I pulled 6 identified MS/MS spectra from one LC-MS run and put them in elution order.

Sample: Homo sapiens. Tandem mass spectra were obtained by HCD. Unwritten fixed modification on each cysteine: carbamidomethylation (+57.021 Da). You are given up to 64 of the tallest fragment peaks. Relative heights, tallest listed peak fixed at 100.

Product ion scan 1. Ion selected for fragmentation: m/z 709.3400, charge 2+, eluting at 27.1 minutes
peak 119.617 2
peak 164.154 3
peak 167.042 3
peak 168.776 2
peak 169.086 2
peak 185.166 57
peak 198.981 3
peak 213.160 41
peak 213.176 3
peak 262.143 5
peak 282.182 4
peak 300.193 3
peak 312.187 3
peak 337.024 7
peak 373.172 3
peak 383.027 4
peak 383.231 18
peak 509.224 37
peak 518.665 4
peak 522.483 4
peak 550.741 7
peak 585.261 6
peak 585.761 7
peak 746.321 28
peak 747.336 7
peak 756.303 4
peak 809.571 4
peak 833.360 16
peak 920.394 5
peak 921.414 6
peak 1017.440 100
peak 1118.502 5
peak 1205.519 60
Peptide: IVSTPSSPEEEDK (prob. 99%)
Mass error: +2.4 ppm
Measured neutral mass: 1416.665 Da
Interpreted peaks:
* 185.166 = a2
* 213.160 = b2
* 262.143 = y2
* 282.182 = b3-H2O
* 300.193 = b3
* 373.172 = y3-H2O
* 383.231 = b4-H2O
* 509.224 = y9++
* 550.741 = y10-H2O++
* 746.321 = y6
* 833.360 = y7
* 920.394 = y8
* 1017.440 = y9
* 1118.502 = y10
* 1205.519 = y11

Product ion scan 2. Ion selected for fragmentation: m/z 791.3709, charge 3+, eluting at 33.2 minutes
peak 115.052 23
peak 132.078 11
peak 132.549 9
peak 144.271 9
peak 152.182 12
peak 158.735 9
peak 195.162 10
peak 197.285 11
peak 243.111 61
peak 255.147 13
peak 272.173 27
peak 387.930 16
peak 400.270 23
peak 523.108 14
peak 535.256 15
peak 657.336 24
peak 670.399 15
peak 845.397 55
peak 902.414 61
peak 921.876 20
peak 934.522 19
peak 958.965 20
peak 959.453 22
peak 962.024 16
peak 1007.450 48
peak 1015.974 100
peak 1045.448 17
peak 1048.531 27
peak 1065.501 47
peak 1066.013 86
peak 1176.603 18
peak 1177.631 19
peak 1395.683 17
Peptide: GGQVNLDMEDHQDQEYIKPR (prob. 90%)
Mass error: +1.9 ppm
Measured neutral mass: 2371.091 Da
Interpreted peaks:
* 115.052 = b2
* 243.111 = b3
* 255.147 = y2-NH3
* 272.173 = y2
* 400.270 = y3
* 657.336 = y10++
* 902.414 = y14++
* 921.876 = b16-NH3++
* 958.965 = y15++
* 1007.450 = y16-NH3++
* 1015.974 = y16++
* 1048.531 = y8
* 1065.501 = y17++
* 1176.603 = y9

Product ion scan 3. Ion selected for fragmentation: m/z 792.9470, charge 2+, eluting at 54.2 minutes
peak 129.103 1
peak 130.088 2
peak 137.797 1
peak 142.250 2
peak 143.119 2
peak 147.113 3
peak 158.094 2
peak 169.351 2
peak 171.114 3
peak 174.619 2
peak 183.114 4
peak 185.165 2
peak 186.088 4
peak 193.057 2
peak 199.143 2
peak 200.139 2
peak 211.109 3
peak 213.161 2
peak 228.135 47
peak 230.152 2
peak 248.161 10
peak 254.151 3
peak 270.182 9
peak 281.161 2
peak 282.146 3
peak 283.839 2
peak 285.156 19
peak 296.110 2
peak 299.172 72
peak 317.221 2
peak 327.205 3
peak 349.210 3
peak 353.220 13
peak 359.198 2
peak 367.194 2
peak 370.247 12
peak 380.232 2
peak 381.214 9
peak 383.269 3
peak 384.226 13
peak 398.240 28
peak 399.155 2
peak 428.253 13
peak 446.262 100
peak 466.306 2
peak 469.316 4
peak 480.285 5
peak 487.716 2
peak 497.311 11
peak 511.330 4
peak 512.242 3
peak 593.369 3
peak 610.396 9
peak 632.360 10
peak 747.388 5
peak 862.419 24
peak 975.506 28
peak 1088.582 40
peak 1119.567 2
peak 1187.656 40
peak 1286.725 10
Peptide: LNAVVLIDDSVPTTK (prob. 99%)
Mass error: +1.5 ppm
Measured neutral mass: 1583.879 Da
Interpreted peaks:
* 129.103 = y1-H2O
* 130.088 = y1-NH3
* 143.119 = internal-AV-CO
* 147.113 = y1
* 158.094 = internal-NA-CO
* 171.114 = internal-AV
* 185.165 = internal-VL-CO
* 186.088 = internal-NA
* 199.143 = internal-VV
* 200.139 = a2
* 211.109 = b2-NH3
* 213.161 = internal-VL
* 228.135 = b2
* 230.152 = y2-H2O
* 248.161 = y2
* 270.182 = internal-AVV
* 281.161 = b3-H2O
* 282.146 = b3-NH3
* 285.156 = internal-NAV
* 299.172 = b3
* 349.210 = y3
* 370.247 = a4
* 380.232 = b4-H2O
* 381.214 = b4-NH3
* 383.269 = internal-AVVL
* 384.226 = internal-NAVV
* 398.240 = b4
* 428.253 = y4-H2O
* 446.262 = y4
* 469.316 = a5
* 480.285 = b5-NH3
* 497.311 = b5
* 593.369 = b6-NH3
* 610.396 = b6
* 632.360 = y6
* 747.388 = y7
* 862.419 = y8
* 975.506 = y9
* 1088.582 = y10
* 1187.656 = y11
* 1286.725 = y12

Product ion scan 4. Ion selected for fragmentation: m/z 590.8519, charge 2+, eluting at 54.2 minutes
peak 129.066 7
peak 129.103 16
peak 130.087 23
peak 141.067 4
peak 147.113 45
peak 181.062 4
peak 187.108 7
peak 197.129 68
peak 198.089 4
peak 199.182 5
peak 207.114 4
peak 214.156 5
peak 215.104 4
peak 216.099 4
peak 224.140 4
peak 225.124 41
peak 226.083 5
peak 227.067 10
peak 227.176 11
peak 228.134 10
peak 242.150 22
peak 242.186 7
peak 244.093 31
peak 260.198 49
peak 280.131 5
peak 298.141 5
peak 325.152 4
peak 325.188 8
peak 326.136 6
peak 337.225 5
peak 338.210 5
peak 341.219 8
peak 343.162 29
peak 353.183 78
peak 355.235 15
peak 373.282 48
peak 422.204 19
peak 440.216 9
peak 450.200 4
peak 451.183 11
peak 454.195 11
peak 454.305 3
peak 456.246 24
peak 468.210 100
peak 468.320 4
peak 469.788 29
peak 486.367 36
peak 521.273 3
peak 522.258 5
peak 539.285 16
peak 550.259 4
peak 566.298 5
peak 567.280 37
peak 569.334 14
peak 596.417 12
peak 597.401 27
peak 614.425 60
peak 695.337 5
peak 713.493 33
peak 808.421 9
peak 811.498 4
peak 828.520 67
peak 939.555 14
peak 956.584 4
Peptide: (pyro)-QLQDVQILLK (prob. 99%)
Mass error: +2.5 ppm
Measured neutral mass: 1179.689 Da
Interpreted peaks:
* 129.103 = y1-H2O
* 130.087 = y1-NH3
* 147.113 = y1
* 187.108 = internal-DV-CO
* 197.129 = a2
* 199.182 = internal-IL-CO
* 207.114 = b2-H2O
* 214.156 = internal-LQ-CO
* 215.104 = internal-DV
* 216.099 = internal-QD-CO
* 225.124 = b2
* 227.176 = internal-IL
* 228.134 = internal-VQ
* 242.150 = internal-LQ
* 242.186 = y2-H2O
* 244.093 = internal-QD
* 260.198 = y2
* 325.188 = a3
* 341.219 = internal-VQI
* 343.162 = internal-QDV
* 353.183 = b3
* 355.235 = internal-QIL
* 373.282 = y3
* 440.216 = a4
* 450.200 = b4-H2O
* 451.183 = b4-NH3
* 454.305 = internal-VQIL
* 456.246 = internal-LQDV
* 468.210 = b4
* 468.320 = internal-QILL
* 469.788 = y8-H2O++
* 486.367 = y4
* 539.285 = a5
* 567.280 = b5
* 597.401 = y5-NH3
* 614.425 = y5
* 695.337 = b6
* 713.493 = y6
* 808.421 = b7
* 811.498 = y7-NH3
* 828.520 = y7
* 939.555 = y8-NH3
* 956.584 = y8

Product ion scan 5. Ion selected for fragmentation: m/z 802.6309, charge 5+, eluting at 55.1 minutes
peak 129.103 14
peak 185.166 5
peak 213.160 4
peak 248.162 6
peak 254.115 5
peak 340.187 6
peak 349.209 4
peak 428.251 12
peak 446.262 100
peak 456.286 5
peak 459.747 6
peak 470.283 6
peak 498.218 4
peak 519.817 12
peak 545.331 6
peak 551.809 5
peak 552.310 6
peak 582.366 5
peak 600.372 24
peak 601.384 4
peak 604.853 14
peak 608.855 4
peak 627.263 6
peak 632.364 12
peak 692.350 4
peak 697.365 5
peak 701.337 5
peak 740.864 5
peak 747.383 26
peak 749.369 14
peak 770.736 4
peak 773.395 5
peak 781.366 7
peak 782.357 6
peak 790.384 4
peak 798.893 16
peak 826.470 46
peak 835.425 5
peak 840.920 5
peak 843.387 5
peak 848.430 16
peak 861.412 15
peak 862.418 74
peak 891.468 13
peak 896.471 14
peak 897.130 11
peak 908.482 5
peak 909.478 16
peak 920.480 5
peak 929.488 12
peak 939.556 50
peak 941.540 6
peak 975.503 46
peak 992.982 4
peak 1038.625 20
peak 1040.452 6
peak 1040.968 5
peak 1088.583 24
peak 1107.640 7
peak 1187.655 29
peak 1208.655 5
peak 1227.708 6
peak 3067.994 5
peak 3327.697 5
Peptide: KLGSLTPEIVSTPSSPEEEDKSILNAVVLIDDSVPTTK (prob. 90%)
Mass error: +3.5 ppm
Measured neutral mass: 4008.118 Da
Interpreted peaks:
* 129.103 = y1-H2O
* 185.166 = internal-IV-CO
* 213.160 = internal-IV
* 248.162 = y2
* 340.187 = internal-PEI
* 349.209 = y3
* 428.251 = y4-H2O
* 446.262 = y4
* 470.283 = b9++
* 498.218 = internal-PSSPE
* 519.817 = b10++
* 545.331 = y5
* 582.366 = b6-H2O
* 600.372 = b6
* 604.853 = b12-H2O++
* 627.263 = internal-PSSPEE
* 632.364 = y6
* 747.383 = y7
* 826.470 = b8
* 862.418 = y8
* 908.482 = b26+++
* 939.556 = b9
* 975.503 = y9
* 1038.625 = b10
* 1088.583 = y10
* 1107.640 = b11-H2O
* 1187.655 = y11

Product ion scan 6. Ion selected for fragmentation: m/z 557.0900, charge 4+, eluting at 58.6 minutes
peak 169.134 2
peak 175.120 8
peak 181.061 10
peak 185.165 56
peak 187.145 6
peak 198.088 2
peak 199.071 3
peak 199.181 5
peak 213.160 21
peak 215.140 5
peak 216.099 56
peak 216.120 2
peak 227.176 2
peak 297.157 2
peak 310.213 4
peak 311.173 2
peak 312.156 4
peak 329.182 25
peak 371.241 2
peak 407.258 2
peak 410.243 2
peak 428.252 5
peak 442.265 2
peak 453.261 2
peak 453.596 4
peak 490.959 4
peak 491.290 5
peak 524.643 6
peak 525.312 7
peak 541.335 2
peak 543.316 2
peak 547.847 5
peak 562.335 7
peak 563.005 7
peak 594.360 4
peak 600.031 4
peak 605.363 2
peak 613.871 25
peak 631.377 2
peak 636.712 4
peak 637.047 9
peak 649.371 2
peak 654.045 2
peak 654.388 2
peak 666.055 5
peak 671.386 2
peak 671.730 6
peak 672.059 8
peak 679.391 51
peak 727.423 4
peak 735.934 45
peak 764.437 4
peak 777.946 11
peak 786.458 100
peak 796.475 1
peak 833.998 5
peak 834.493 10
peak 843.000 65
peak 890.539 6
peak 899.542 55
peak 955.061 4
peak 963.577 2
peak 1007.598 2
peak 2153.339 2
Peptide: (ac)-KEKLLTKDRRVTERVRR (prob. 90%)
Mass error: +3.1 ppm
Measured neutral mass: 2224.331 Da
Interpreted peaks:
* 175.120 = y1
* 187.145 = internal-LT-CO
* 215.140 = internal-LT
* 428.252 = b3
* 490.959 = y11+++
* 491.290 = y11+++ 13C
* 524.643 = y12+++
* 541.335 = b4
* 562.335 = y13+++
* 600.031 = y14+++
* 605.363 = y9-H2O++
* 727.423 = y11-NH3++
* 735.934 = y11++
* 777.946 = y12-NH3++
* 786.458 = y12++
* 833.998 = y13-H2O++
* 834.493 = y13-NH3++
* 843.000 = y13++
* 890.539 = y14-H2O++
* 899.542 = y14++